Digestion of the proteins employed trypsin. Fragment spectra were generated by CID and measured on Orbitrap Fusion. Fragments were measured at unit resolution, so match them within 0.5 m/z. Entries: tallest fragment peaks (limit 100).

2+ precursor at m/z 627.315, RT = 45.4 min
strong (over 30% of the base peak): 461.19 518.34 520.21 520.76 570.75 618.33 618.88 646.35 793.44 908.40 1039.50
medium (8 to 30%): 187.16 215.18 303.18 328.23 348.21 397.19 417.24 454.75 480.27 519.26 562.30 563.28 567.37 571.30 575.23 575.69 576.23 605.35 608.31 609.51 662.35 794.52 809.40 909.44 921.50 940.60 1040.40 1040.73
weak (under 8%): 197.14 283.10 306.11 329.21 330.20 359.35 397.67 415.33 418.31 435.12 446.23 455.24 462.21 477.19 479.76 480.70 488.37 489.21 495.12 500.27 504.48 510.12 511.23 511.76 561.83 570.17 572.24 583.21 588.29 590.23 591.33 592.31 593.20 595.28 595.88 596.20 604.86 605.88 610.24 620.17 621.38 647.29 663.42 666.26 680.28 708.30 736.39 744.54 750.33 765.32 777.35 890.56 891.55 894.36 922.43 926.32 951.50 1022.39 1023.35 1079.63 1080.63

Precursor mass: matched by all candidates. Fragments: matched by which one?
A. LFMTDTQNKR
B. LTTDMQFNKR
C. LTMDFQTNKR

LTMDFQTNKR, option C.

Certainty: 99%
Fragment assignments:
| m/z | ion |
|---|---|
| 520.21 | y8(2+) |
| 793.44 | y6 |
| 618.33 | prec-H2O(2+) |
| 570.75 | y9(2+) |
| 518.34 | y4 |
| 908.40 | y7 |
| 1039.50 | y8 |
| 646.35 | y5 |
| 461.19 | b4 |
| 794.52 | y6 iso1 |
| 215.18 | b2 |
| 397.19 | y6(2+) |
| 454.75 | y7(2+) |
| 417.24 | y3 |
| 519.26 | y4 iso1 |
| 909.44 | y7 iso1 |
| 608.31 | b5 |
| 809.40 | a7 |
| 1040.40 | y8 iso1 |
| 303.18 | y2 |
| 187.16 | a2 |
| 328.23 | b3-H2O |
| 647.29 | y5 iso1 |
| 736.39 | b6 |
| 590.23 | b5-H2O |
| 462.21 | b4 iso1 |
| 1079.63 | b9 |
| 500.27 | y4-H2O |
| 708.30 | a6 |
| 1080.63 | b9 iso1 |
| 197.14 | b2-H2O |
| 418.31 | y3 iso1 |
| 951.50 | b8 |